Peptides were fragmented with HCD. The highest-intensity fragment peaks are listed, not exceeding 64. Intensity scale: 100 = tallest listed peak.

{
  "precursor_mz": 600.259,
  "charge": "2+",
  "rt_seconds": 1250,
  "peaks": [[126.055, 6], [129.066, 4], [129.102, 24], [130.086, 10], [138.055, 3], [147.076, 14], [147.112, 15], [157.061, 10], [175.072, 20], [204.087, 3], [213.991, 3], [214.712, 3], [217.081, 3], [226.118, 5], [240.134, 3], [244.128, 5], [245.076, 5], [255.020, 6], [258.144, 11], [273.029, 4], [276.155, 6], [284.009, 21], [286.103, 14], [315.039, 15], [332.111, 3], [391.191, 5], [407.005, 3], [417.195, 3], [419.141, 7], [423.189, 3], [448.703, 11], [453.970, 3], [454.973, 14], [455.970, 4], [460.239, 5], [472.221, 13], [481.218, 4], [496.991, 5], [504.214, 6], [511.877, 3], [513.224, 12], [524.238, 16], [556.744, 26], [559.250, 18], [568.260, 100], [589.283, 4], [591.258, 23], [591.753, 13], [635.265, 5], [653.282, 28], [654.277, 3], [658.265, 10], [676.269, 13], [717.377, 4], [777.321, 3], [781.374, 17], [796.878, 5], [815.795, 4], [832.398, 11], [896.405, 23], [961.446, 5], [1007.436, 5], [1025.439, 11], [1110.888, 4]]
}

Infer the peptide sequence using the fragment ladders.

The precursor sits at m/z 600.259 with charge 2+, so the neutral mass is 1198.503 Da.

y ladder, read from the C-terminal end, beginning with water plus a proton (19.018):
y1 147.112: +128.094 = K
y2 276.155: +129.043 = E
y3 423.189: +147.034 = M(+15.99)
y4 524.238: +101.049 = T
y5 653.282: +129.044 = E
y6 781.374: +128.092 = K
y7 896.405: +115.031 = D
y8 1025.439: +129.034 = E
The last y ion falls 174.07 short of MH+, which corresponds to a mass that would fit S + S

The b series is read from the N-terminus and starts from a proton (1.007):
b2 175.072: +174.065 = a mass that would fit S + S
b4 419.141: +244.069 = a gap that fits D + E, or M(+15.99) + P (order open)
b6 676.269: +257.128 = a gap that fits A + W, or E + K (order open)
b7 777.321: +101.052 = T
Last b -> MH+ - H2O (whole peptide): 404.18 = a gap, not read here

What the steps support is <gap 174.065>EDKETM[+15.9949]EK; they leave the rest open.

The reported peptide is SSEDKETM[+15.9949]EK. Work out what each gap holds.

174.065 = SS (calculated 174.064)
Calculated mass 1198.502 Da; observed 1198.503 Da.

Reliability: very high, 99%
Peak identities:
- 568.260: parent-CH4SO++
- 653.282: y5
- 556.744: y9++
- 129.102: y1-H2O
- 896.405: y7
- 591.258: parent-H2O++
- 175.072: b2
- 781.374: y6
- 524.238: y4
- 147.112: y1
- 147.076: a2
- 286.103: b3-H2O
- 676.269: b6
- 591.753: parent-NH3++
- 513.224: y8++
- 258.144: y2-H2O
- 832.398: y7-CH4SO
- 1025.439: y8
- 448.703: y7++
- 658.265: b6-H2O
- 130.086: y1-NH3
- 157.061: b2-H2O
- 419.141: b4
- 276.155: y2
- 504.214: y8-H2O++
- 961.446: y8-CH4SO
- 635.265: y5-H2O
- 245.076: ED internal
- 244.128: DK internal
- 391.191: y6++
- 460.239: y4-CH4SO
- 1007.436: y8-H2O
- 717.377: y6-CH4SO
- 589.283: y5-CH4SO
- 423.189: y3
- 777.321: b7
- 217.081: SE internal